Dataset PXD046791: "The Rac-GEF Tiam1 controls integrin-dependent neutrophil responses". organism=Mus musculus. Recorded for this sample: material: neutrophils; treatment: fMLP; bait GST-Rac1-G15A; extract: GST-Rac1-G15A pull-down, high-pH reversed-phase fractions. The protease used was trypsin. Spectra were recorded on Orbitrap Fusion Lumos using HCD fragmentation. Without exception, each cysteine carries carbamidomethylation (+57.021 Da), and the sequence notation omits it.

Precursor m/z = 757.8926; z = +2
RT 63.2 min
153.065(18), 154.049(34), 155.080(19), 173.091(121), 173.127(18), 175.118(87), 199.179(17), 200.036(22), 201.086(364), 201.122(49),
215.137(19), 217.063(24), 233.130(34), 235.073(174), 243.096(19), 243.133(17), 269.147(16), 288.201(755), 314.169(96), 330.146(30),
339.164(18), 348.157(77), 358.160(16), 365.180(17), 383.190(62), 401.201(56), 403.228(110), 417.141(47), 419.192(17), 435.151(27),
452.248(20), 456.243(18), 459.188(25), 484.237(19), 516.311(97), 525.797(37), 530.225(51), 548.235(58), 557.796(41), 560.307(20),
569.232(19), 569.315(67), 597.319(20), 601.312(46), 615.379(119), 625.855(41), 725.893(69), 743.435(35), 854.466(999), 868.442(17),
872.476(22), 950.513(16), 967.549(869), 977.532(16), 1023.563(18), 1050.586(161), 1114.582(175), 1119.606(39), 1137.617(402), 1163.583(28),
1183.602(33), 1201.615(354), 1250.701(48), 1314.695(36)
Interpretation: AEISM(ox)LE(-h2o)GAVLDIR (confidence 90%)
Matched intensity: 91%; Bonds covered: 11 of 13; Protein: Glutathione S-transferase class-mu 26 kDa isozyme (P08515)
Labelled peaks:
- 175.118: y1
- 288.201: y2
- 403.228: y3
- 516.311: y4
- 615.379: y5
- 743.435: y7
- 854.466: y8
- 967.549: y9
- 1114.582: y10
- 557.796: y10^2
- 1201.615: y11
- 601.312: y11^2
- 1314.695: y12
- 201.086: b2
- 314.169: b3
- 401.201: b4
- 548.235: b5
- 1050.586: y10-CH4SO
- 525.797: y10-CH4SO^2
- 1137.617: y11-CH4SO
- 1183.602: y11-H2O
- 569.315: y11-CH4SO^2
- 1250.701: y12-CH4SO
- 383.190: b4-H2O
- 484.237: b5-CH4SO
- 530.225: b5-H2O
- 597.319: b6-CH4SO
- 1163.583: b12-CH4SO
- 173.091: a2
- 725.893: p-CH4SO^2
- 173.127: internal IS-CO
- 201.122: internal IS
- 215.137: internal EI-CO
- 217.063: internal SM(ox)-H2O
- 235.073: internal SM(ox)
- 243.133: internal EI
- 330.146: internal ISM(ox)-H2O
- 339.164: internal E(-h2o)GAV
- 348.157: internal ISM(ox)
- 459.188: internal SM(ox)LE(-h2o)